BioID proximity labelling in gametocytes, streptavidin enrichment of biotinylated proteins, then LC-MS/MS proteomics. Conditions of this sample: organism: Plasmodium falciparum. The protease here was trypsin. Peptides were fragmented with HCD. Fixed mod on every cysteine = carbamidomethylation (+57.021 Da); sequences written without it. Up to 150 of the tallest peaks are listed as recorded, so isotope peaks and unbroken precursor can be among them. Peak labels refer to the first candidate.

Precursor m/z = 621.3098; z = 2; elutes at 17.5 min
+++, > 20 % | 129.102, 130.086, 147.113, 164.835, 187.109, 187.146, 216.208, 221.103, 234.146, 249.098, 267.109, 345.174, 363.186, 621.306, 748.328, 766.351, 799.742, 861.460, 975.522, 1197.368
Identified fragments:
ion	m/z
y1-H2O	129.102
y1-NH3	130.086
y1	147.113
y2	234.146
b2-H2O	249.098
b2	267.109
y3-H2O	345.174
y3	363.186
parent 2+	621.306
b7-H2O	748.328
b7	766.351
y8	861.460
y9	975.522
Top candidate: EHNGTNLIESK
Reliability: near certain, 99%
Modifications: none
Error: +0.2 ppm
Cleavages seen: 6 of 10
Measured neutral mass: 1240.605 Da
Order taken from the database: E1-H2, G4-L7